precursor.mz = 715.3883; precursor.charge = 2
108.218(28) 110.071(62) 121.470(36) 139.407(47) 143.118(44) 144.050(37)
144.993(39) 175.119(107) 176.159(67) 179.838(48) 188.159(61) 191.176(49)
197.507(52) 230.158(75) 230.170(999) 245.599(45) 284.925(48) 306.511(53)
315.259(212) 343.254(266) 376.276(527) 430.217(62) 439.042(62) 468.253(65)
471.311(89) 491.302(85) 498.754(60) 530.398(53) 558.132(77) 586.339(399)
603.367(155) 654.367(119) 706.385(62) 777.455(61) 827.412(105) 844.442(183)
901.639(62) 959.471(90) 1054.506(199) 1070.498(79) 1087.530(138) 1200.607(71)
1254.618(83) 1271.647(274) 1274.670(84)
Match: (+229.16)-LQDEHSDK(+229.16)
Confidence: tentative
Not ruled out: (+229.16)-LDQEHSDK(+229.16) - speculative
These differ by one swap of neighbours.
Ion assignments for the first candidate: y1 = 376.28, y2 = 491.30, y5 = 844.44, y6 = 959.47, y7 = 1087.53, b1 = 343.25, b2 = 471.31, b3 = 586.34, b7 = 1054.51, y5-NH3 = 827.41, y7-NH3 = 1070.50, a1 = 315.26, precursor-H2O^2+ = 706.39, imm(H) = 110.07, tag ion = 230.17

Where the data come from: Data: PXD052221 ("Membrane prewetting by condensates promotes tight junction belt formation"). Organism of origin: Canis lupus familiaris. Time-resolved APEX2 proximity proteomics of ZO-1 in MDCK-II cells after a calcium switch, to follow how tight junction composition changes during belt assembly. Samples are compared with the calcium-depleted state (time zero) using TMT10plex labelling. Recorded for this sample: strain: MDCK-II. The proteins underwent trypsin digestion. Instrument: Orbitrap Fusion Lumos.